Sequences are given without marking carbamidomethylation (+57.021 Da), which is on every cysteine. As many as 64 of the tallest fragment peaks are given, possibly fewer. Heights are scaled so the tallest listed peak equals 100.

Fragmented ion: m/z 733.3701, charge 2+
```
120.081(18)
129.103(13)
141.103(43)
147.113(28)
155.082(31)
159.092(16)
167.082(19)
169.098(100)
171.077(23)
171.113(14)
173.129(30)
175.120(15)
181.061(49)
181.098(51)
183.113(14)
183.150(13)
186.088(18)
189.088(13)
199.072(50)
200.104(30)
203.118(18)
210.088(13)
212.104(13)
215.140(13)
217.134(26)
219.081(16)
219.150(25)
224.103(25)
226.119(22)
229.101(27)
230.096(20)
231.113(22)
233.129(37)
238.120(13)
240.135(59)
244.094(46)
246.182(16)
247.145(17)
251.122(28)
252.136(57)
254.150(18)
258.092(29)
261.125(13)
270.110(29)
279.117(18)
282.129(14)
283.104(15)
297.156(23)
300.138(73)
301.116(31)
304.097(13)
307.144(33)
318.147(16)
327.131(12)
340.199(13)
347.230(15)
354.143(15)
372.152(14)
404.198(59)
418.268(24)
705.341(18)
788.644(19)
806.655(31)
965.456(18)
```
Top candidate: MPAAGAGDMFVATVK (confidence 0.90)
Modifications: none | Chemical formula: C64H104N16O19S2 | Theoretical neutral mass: 1464.7105 Da | Explained intensity: 14% | Bond coverage: 6 of 14 | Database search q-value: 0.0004 | Protein's organism: Mytilus galloprovincialis | Precursor neutral mass: 1464.726 Da | Order taken from the database: M1-P2, A4-V11
Peak labels: 120.081 -> immonium F | 129.103 -> y1-H2O+ | 147.113 -> y1+ | 229.101 -> b2+ | 246.182 -> y2+ | 282.129 -> b3-H2O+ | 300.138 -> b3+ | 347.230 -> y3+ | 418.268 -> y4+

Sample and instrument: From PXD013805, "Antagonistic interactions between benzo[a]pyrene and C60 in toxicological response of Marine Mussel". The origin of the sample is Mytilus galloprovincialis. Digestive gland homogenised in RIPA buffer; 100 µg protein digested by FASP with trypsin, STAGE-tip cleanup; nano RSLC separation, positive ESI on Orbitrap Velos Pro, data-dependent top-10 CID, label-free. Sample details: material: digestive gland. Proteolytic enzyme: trypsin. What were the spectra measured on? LTQ Orbitrap Velos.